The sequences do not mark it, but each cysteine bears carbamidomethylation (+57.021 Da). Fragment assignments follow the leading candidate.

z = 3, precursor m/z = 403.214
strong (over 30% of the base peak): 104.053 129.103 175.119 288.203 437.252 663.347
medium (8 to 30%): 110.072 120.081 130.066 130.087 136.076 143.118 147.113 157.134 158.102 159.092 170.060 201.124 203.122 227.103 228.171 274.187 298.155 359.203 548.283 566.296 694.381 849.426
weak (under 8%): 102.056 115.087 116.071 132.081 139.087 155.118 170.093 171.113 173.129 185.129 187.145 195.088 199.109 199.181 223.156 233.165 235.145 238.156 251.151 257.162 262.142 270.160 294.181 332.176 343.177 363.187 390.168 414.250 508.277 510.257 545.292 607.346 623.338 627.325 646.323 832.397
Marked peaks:
ion	m/z
y1 +R	175.119
y2 +V	274.187
y3 +Y	437.252
y4 +E	566.296
y5 +P	663.347
y5²⁺	332.176
y6 +W	849.426
b4	545.292
y2-NH3	257.162
y4-H2O	548.283
y5-NH3	646.323
y6-NH3	832.397
a2	203.122
internal PE-CO	199.109
internal PE	227.103
internal VK	228.171
internal PEY	390.168
internal VKW	414.250
E immonium	102.056
M immonium	104.053
Y immonium	136.076
W immonium	159.092
Best match: MVKWPEYVR (firm, 99%)
Elemental formula: C57H86N14O13S; Theoretical neutral mass: 1206.6219 Da; Intensity explained: 48%; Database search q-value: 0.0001; Protein: 60S ribosomal protein L8 (NCU04779, Q7S630); Protein positions: 1-9; Precursor neutral mass: 1206.620 Da

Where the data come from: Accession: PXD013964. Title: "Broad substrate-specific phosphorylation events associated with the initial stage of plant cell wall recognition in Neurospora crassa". Origin (species): Neurospora crassa. The sample: strain: FGSC 2489; genotype: wild type; medium: Vogel's salts, pre-grown on 2% sucrose; treatment: D-galacturonic acid + L-rhamnose; dose: 1 mM each; time: 2 minute. The proteins were cleaved with trypsin. Data were collected on Q Exactive.